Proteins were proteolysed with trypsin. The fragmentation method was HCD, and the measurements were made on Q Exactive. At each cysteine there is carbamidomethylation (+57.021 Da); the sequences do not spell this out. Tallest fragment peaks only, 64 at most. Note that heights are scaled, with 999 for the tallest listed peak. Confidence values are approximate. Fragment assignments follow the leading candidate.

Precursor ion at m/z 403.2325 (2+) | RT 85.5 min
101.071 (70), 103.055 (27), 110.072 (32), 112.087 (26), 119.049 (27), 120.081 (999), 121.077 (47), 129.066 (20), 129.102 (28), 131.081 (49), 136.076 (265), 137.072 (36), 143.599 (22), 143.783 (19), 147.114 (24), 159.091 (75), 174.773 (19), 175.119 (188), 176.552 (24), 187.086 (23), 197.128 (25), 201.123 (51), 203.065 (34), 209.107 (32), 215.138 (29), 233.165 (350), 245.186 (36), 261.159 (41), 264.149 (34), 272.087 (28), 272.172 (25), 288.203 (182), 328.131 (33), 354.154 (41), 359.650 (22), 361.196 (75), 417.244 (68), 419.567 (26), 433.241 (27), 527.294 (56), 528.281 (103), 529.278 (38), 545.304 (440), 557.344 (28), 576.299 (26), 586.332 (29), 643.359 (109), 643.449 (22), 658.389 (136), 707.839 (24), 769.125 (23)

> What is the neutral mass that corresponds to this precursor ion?
Take the m/z, subtract 1.00728, multiply what remains by 2, and you get 804.450 Da.

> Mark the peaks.
m/z 120.081: F immonium
m/z 545.304: b5+
m/z 233.165: a2+
m/z 658.389: y6+
m/z 528.281: b5-NH3+
m/z 527.294: b5-H2O+
m/z 261.159: b2+
m/z 129.102: y1-H2O+
m/z 147.114: y1+

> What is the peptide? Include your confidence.
FLNGLNK
Conf.: fairly high, 85%
Also possible: other (very low, 15%)

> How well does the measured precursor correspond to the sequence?
The calculated value is m/z 403.2320, and the resulting error is +1.3 ppm.

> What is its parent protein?
AAA+ ATPase domain-containing protein (PHYPA_010124, A0A2K1KAY5), residues 1827 to 1833.

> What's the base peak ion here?
m/z 120.081 is F immonium: the immonium ion of phenylalanine.